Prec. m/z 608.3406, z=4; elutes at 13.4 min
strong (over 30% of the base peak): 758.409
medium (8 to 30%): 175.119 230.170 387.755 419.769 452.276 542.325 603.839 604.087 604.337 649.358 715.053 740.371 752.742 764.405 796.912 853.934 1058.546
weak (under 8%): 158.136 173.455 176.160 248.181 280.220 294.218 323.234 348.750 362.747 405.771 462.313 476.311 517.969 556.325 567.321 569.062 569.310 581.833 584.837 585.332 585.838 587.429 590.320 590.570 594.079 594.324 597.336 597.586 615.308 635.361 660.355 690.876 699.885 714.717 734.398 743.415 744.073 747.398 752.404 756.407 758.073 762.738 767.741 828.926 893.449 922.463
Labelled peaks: 175.119 -> y1 +R, 323.234 -> y3 2+ +K[TMT6plex]I, 387.755 -> y4 2+ +E, 452.276 -> y5 2+ +E, 567.321 -> y7 2+ +TE, 660.355 -> y9 2+ +GE, 740.371 -> y10 2+ +C[Carbamidomethyl], 796.912 -> y11 2+ +L, 853.934 -> y12 2+ +N, 922.463 -> y13 2+ +H, 615.308 -> y13 3+, 587.429 -> b1 +[TMT6plex]-K[TMT6plex], 294.218 -> b1 2+, 362.747 -> b2 2+ +H, 419.769 -> b3 2+ +N, 476.311 -> b4 2+ +L, 556.325 -> b5 2+ +C[Carbamidomethyl], 584.837 -> b6 2+ +G, 649.358 -> b7 2+ +E, 699.885 -> b8 2+ +T, 764.405 -> b9 2+ +E, 828.926 -> b10 2+ +E, 893.449 -> b11 2+ +E, 715.053 -> b12 3+ +K[TMT6plex], 752.742 -> b13 3+ +I, 690.876 -> b8-H2O 2+, 603.839 -> prec-H2O 4+, 604.087 -> prec-NH3 4+, 230.170 -> intact tag, 604.337 -> prec-NH3 4+ isotope
ID: [TMT6plex]-K[TMT6plex]HNLC[Carbamidomethyl]GETEEEK[TMT6plex]IR (confident)
Bond coverage: 13 of 13
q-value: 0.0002
Stretches of unproven order: none

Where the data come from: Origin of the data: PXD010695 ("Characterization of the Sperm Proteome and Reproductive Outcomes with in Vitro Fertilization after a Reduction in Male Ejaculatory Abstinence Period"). The biological material was derived from Homo sapiens. Recorded for this sample: material: sperm from semen; clinical group: normal. The protease here was trypsin. Fragmentation by HCD; spectra measured on Orbitrap Fusion.